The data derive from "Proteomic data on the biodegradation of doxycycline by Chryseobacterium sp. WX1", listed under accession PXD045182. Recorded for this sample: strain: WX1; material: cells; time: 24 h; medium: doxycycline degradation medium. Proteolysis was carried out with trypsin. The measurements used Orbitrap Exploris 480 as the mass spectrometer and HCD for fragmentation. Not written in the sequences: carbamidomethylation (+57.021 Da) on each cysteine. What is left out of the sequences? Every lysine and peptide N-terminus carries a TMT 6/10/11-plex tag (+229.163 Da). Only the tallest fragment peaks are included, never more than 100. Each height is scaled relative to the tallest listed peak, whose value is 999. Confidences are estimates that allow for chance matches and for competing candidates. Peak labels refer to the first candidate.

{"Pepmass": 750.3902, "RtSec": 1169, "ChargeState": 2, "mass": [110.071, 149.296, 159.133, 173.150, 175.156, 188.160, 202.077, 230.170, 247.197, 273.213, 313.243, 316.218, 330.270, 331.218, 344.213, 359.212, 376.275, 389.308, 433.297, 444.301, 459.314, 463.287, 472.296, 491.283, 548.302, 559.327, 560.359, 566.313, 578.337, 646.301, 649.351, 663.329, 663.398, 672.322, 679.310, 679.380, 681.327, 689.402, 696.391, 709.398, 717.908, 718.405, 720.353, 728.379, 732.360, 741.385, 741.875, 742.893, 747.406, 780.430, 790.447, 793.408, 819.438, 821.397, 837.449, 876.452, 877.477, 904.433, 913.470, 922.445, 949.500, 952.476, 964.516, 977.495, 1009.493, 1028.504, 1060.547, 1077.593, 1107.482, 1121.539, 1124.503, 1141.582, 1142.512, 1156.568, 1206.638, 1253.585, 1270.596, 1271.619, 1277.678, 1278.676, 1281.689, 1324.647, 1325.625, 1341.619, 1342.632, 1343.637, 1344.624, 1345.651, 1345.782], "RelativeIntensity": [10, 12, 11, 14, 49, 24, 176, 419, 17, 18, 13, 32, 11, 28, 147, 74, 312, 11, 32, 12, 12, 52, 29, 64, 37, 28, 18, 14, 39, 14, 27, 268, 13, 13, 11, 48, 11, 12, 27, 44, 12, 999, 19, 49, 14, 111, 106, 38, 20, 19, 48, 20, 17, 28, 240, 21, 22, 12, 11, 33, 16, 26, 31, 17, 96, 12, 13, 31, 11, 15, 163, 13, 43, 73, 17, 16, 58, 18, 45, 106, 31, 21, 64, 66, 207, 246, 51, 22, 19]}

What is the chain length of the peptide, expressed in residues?
The peptide is 10 residues long.

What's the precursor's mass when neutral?
Evaluating 2 × (m/z − 1.00728) gives 1498.766 Da.

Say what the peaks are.
376.275: y(1); 578.337: y(3); 679.380: y(4); 780.430: y(5); 837.449: y(6); 952.476: y(7); 1156.568: y(9); 344.213: b(1); 491.283: b(2); 548.302: b(3); 663.329: b(4); 720.353: b(5); 821.397: b(6); 922.445: b(7); 1124.503: b(9); 819.438: y(6)-18; 646.301: b(4)-17; 904.433: b(7)-18; 1107.482: b(9)-17; 316.218: a(1); 463.287: a(2); 793.408: a(6); 741.385: p-18^2+; 741.875: p-17^2+; 230.170: tag ion

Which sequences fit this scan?
1) NFGDGTTSDK (almost certain, 99%)